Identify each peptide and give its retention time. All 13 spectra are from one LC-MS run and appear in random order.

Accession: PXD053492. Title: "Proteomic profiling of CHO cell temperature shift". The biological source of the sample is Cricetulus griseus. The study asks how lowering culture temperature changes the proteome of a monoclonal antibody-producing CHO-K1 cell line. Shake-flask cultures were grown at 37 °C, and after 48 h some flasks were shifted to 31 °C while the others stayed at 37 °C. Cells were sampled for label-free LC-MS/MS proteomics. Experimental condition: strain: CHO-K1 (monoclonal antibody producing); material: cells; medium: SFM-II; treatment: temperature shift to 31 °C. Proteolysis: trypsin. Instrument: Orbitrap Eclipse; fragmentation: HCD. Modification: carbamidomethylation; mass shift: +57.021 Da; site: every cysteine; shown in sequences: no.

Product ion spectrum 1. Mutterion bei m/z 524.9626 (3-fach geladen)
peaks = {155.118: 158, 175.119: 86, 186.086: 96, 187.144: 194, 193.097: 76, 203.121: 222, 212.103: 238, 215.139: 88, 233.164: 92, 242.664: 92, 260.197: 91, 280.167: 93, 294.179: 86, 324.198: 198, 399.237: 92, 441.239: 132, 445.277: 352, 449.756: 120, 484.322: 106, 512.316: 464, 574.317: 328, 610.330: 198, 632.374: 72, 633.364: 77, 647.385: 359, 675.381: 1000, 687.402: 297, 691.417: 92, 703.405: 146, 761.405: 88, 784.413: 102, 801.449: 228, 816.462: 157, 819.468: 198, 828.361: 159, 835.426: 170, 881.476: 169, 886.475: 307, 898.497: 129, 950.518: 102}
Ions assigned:
260.197,y2 +LK
445.277,y4 +GQ
574.317,y5 +E
687.402,y6 +L
801.449,y7 +N
898.497,y8 +P
449.756,y8++
399.237,b3 +LRE
512.316,b4 +L
675.381,b5 +Y
886.475,b7 +PN
784.413,y7-NH3
881.476,y8-NH3
441.239,y8-NH3++
484.322,a4
647.385,a5
186.086,int GQ
212.103,int PN
Interpretation: LRELYPNLEGQLK
Conf.: 99%
Retention time: 70.1 min

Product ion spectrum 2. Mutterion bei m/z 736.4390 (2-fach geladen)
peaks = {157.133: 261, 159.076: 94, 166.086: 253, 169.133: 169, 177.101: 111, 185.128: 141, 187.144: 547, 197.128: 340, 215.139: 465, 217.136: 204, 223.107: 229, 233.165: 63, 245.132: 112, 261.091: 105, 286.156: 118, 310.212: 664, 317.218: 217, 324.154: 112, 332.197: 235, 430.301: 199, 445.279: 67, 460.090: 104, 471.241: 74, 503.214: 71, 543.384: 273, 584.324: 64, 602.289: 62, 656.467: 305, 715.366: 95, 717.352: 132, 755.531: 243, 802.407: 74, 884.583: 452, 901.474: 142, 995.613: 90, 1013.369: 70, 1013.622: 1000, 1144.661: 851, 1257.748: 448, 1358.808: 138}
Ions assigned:
317.218,y3 +GLK
430.301,y4 +L
543.384,y5 +L
656.467,y6 +L
755.531,y7 +V
884.583,y8 +E
1013.622,y9 +E
1144.661,y10 +M
1257.748,y11 +L
1358.808,y12 +T
215.139,b2 +LT
717.352,b6
995.613,y9-H2O
197.128,b2-H2O
310.212,b3-H2O
187.144,a2
217.136,int LM-CO
245.132,int LM
261.091,int ME
471.241,int EEVL
503.214,int LMEE
Interpretation: LTLMEEVLLLGLK
Conf.: 99%
Retention time: 136.5 min

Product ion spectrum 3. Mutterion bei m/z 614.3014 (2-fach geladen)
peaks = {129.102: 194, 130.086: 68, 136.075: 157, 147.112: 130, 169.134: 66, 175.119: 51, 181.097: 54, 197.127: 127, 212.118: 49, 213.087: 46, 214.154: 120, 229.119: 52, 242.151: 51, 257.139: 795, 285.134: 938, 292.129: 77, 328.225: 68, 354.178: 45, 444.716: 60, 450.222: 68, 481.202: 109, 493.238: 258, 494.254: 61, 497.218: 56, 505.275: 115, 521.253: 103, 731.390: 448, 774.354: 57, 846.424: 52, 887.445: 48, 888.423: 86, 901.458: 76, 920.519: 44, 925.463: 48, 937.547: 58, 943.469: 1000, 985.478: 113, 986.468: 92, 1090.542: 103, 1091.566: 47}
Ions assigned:
147.112,y1 +K
450.222,y4 +SSE
521.253,y5 +A
731.390,y7 +PI
846.424,y8 +D
943.469,y9 +P
1090.542,y10 +F
285.134,b2 +HF
497.218,b4 +PD
354.178,b6++ +PI
129.102,y1-H2O
130.086,y1-NH3
925.463,y9-H2O
257.139,a2
213.087,int PD
Interpretation: HFPDPIASSEK
Conf.: 99%
Retention time: 48.2 min

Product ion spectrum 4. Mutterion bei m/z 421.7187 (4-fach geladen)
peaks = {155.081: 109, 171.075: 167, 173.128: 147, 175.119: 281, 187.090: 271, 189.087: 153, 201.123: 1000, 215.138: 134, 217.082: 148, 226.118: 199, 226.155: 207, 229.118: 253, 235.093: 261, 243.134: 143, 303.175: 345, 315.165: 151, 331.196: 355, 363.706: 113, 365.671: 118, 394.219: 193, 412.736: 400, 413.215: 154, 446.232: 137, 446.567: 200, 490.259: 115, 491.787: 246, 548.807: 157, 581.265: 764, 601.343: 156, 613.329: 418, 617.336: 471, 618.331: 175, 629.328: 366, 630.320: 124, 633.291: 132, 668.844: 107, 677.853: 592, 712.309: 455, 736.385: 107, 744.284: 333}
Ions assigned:
175.119,y1 +R
629.328,y5
315.165,y5++
491.787,y8++ +PKK
548.807,y9++ +N
613.329,y10++ +E
677.853,y11++ +E
217.082,b2 +TD
668.844,y11-H2O++
189.087,a2
Interpretation: TDLEENPKKPIEDR
Conf.: 99%
Retention time: 31.7 min

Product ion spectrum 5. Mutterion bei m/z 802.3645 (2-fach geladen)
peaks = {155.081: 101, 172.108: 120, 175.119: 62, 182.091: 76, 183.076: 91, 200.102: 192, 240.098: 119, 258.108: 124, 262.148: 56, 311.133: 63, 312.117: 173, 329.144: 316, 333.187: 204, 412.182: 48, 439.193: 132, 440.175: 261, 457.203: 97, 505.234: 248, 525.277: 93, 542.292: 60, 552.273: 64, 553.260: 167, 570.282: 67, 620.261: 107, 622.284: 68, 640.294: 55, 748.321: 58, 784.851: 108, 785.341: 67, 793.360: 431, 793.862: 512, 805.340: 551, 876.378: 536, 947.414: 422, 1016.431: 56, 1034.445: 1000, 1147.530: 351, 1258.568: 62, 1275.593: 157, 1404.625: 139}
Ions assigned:
175.119,y1 +R
262.148,y2 +S
333.187,y3 +A
505.234,y5 +GD
620.261,y6 +D
748.321,y7 +Q
805.340,y8 +G
876.378,y9 +A
947.414,y10 +A
1034.445,y11 +S
1147.530,y12 +L
1275.593,y13 +Q
1404.625,y14 +E
200.102,b2 +QA
329.144,b3 +E
457.203,b4 +Q
570.282,b5 +L
1016.431,y11-H2O
1258.568,y13-NH3
182.091,b2-H2O
183.076,b2-NH3
311.133,b3-H2O
312.117,b3-NH3
439.193,b4-H2O
440.175,b4-NH3
552.273,b5-H2O
553.260,b5-NH3
640.294,b6-NH3
172.108,a2
542.292,a5
793.360,precursor-H2O++
240.098,int EQ-H2O
258.108,int EQ
793.862,precursor-H2O++ 13C
Interpretation: QAEQLSAAGQDGDASR
Conf.: 99%
Retention time: 34.1 min

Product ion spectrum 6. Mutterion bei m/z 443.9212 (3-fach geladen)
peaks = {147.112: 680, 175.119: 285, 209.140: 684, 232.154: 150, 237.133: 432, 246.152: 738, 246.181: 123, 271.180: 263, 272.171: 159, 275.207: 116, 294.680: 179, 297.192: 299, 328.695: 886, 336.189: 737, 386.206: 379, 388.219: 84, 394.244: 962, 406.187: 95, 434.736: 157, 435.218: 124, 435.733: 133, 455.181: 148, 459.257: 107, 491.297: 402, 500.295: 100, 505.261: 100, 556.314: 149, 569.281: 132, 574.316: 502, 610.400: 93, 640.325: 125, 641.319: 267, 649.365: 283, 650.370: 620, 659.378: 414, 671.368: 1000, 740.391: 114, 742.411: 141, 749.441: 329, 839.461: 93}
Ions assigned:
147.112,y1 +K
574.316,y5
671.368,y6 +P
336.189,y6++
742.411,y7 +A
839.461,y8 +P
297.192,b3 +KPA
394.244,b4 +P
491.297,b5 +P
246.152,b5++
294.680,b6++ +P
659.378,b7 +A
459.257,y4-H2O
556.314,y5-H2O
Interpretation: KPAPPPAPPQTTK
Conf.: 99%
Retention time: 24.6 min

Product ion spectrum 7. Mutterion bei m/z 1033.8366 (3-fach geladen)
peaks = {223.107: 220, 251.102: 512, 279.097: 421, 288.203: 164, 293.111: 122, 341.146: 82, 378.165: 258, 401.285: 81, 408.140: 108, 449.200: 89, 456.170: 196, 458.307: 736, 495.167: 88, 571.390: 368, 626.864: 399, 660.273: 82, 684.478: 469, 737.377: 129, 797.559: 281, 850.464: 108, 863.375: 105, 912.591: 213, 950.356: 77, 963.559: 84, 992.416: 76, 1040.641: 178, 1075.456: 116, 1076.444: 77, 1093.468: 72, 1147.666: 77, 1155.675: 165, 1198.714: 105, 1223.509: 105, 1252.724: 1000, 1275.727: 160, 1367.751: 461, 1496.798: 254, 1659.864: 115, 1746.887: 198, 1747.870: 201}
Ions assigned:
288.203,y2 +LR
401.285,y3 +L
458.307,y4 +G
571.390,y5 +I
684.478,y6 +L
797.559,y7 +I
912.591,y8 +D
1040.641,y9 +Q
1155.675,y10 +D
1252.724,y11 +P
626.864,y11++
1367.751,y12 +D
1496.798,y13 +E
1659.864,y14 +Y
1746.887,y15 +S
279.097,b2 +DY
378.165,b3 +V
449.200,b4 +A
863.375,b8
992.416,b9 +E
1093.468,b10 +T
660.273,b7-NH3
1075.456,b10-H2O
1076.444,b10-NH3
1223.509,b11-NH3
251.102,a2
293.111,int YE
341.146,int PDQ
408.140,int YED
456.170,int DPDQ
Interpretation: DYVANGGWETFLSYEDPDQDILIGLLR
Conf.: 99%
Apparently also in the isolation window: NKDQEVNFQEYVAFLGALALIYNEALK/3 at m/z 1034.20, with y6 737.377, y7 850.464, y10 1147.666, y12 1275.727
Retention time: 143.6 min

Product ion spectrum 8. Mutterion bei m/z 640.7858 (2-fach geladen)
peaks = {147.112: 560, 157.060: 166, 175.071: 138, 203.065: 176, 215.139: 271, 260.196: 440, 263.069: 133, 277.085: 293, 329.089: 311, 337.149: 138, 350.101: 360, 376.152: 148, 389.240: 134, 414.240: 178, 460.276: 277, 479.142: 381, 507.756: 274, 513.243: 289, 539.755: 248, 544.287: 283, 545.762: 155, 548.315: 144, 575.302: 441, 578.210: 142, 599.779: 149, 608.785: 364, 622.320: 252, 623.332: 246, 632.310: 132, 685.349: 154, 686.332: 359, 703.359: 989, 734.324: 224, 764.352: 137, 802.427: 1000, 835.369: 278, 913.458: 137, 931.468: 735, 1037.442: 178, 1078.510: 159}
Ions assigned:
147.112,y1 +K
260.196,y2 +L
389.240,y3 +E
460.276,y4 +A
575.302,y5 +D
703.359,y6 +Q
802.427,y7 +V
931.468,y8 +E
1078.510,y9 +M(+15.99)
539.755,y9++
203.065,b2 +SD
350.101,b3 +M(+15.99)
479.142,b4 +E
578.210,b5 +V
685.349,y6-H2O
686.332,y6-NH3
913.458,y8-H2O
507.756,y9-CH4SO++
175.071,a2
608.785,precursor-CH4SO++
263.069,int DM(+15.99)
277.085,int M(+15.99)E
376.152,int M(+15.99)EV
Interpretation: SDM(+15.99)EVQDAELK
Conf.: 99%
Retention time: 52.8 min

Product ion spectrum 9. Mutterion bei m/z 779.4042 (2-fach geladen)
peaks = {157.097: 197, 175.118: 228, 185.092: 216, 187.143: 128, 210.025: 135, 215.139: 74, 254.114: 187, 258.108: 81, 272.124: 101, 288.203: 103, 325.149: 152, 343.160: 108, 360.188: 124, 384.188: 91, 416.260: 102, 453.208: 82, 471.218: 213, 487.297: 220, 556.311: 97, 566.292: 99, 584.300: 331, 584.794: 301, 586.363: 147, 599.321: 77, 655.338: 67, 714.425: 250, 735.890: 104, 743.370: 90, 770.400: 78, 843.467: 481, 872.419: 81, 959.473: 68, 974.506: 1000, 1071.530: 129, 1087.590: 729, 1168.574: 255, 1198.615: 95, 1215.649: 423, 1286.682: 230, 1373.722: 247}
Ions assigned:
175.118,y1 +R
288.203,y2 +L
416.260,y3 +Q
487.297,y4 +A
586.363,y5 +V
714.425,y6 +Q
843.467,y7 +E
974.506,y8 +M
1087.590,y9 +L
1215.649,y10 +Q
1286.682,y11 +A
1373.722,y12 +S
735.890,y13++ +P
185.092,b2 +SP
272.124,b3 +S
343.160,b4 +A
471.218,b5 +Q
584.300,b6 +L
1198.615,y10-NH3
599.321,y10-H2O++
254.114,b3-H2O
325.149,b4-H2O
453.208,b5-H2O
566.292,b6-H2O
157.097,a2
556.311,a6
770.400,precursor-H2O++
258.108,int EQ
384.188,int PSAQ
Interpretation: SPSAQLMEQVAQLR
Conf.: 99%
Retention time: 90.3 min

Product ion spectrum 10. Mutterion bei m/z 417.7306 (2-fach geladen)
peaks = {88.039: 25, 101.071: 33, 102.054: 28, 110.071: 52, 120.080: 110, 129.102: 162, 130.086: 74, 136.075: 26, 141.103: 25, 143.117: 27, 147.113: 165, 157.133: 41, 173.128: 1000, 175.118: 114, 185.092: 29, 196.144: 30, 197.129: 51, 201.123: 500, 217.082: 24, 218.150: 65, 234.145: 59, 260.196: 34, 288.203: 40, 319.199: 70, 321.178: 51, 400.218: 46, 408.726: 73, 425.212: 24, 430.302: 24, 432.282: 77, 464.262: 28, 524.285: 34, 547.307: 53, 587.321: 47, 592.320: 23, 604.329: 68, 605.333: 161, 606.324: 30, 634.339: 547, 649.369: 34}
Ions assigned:
147.113,y1 +K
218.150,y2 +A
319.199,y3 +T
432.282,y4 +I
547.307,y5 +D
634.339,y6 +S
201.123,b2 +SL
129.102,y1-H2O
130.086,y1-NH3
173.128,a2
408.726,precursor-H2O++
88.039,Imm-D
Interpretation: SLSDITAK
Conf.: 99%
Retention time: 40.3 min

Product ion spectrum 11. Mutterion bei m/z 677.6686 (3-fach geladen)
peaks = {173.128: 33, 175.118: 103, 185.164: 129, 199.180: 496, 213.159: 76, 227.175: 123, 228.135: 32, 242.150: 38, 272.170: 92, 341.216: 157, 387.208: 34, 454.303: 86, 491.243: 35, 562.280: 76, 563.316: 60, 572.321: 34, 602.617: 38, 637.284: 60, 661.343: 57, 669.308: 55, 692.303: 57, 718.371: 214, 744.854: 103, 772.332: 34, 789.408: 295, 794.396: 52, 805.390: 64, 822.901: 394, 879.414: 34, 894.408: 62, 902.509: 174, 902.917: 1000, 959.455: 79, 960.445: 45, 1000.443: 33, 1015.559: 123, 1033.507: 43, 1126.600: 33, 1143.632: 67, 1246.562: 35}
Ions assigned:
175.118,y1 +R
692.303,y5
805.390,y6 +L
1033.507,y8 +EV
744.854,y12++
794.396,y13++ +V
822.901,y14++ +G
902.917,y15++ +C
959.455,y16++ +I
227.175,b2 +LI
387.208,b3 +C
894.408,y15-NH3++
491.243,b9-NH3++
661.343,b12-H2O++
199.180,a2
Interpretation: LICGVSRPDEVLECVER
Conf.: 99%
Apparently also in the isolation window: IVQLLAGVADQTK/2 at m/z 678.40, with b2 213.159, b3 341.216, b4 454.303, y5 562.280, y7 718.371, y8 789.408, y11 1143.632
Retention time: 82.1 min

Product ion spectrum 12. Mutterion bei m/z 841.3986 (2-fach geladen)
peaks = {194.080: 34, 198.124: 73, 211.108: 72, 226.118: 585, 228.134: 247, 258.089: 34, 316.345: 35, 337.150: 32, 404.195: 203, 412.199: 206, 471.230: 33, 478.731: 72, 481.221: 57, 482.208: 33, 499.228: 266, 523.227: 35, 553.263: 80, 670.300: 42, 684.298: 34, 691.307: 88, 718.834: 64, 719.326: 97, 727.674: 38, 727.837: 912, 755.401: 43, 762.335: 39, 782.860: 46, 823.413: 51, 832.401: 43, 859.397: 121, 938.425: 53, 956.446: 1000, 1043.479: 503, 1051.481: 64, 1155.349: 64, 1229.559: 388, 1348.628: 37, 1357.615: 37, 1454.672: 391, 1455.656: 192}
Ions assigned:
404.195,y3 +PCK
691.307,y6 +GTE
762.335,y7 +A
859.397,y8 +P
956.446,y9 +P
478.731,y9++
1043.479,y10 +S
1229.559,y11 +W
1357.615,y12 +Q
1454.672,y13 +P
727.837,y13++
228.134,b2 +VQ
823.413,b7
670.300,y12-H2O++
718.834,y13-H2O++
719.326,y13-NH3++
782.860,y14-H2O++
211.108,b2-NH3
832.401,precursor-H2O++
198.124,int QP-CO
226.118,int QP
258.089,int PC
412.199,int PQW
499.228,int PQWS
553.263,int PPAGTE
Interpretation: VQPQWSPPAGTEPCK
Conf.: 99%
Retention time: 61.5 min

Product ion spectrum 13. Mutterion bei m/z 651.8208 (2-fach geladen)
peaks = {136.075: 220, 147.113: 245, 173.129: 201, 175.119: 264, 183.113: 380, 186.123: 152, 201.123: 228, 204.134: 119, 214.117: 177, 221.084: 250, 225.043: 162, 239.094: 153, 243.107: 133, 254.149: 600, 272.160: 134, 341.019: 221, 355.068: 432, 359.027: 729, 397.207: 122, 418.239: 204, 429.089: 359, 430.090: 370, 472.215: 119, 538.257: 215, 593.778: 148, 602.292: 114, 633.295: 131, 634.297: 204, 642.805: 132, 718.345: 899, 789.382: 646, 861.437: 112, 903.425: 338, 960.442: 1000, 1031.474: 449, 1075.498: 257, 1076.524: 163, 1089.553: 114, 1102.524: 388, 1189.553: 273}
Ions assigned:
175.119,y1 +R
418.239,y4 +SGV
718.345,y7 +GNE
789.382,y8 +A
903.425,y9 +N
960.442,y10 +G
1102.524,y12 +AA
1189.553,y13 +S
201.123,b2 +IS
272.160,b3 +A
472.215,y10-NH3++
183.113,b2-H2O
254.149,b3-H2O
173.129,a2
243.107,int AGN
Interpretation: ISAAGNAGNESGVR
Conf.: 99%
Retention time: 28.6 min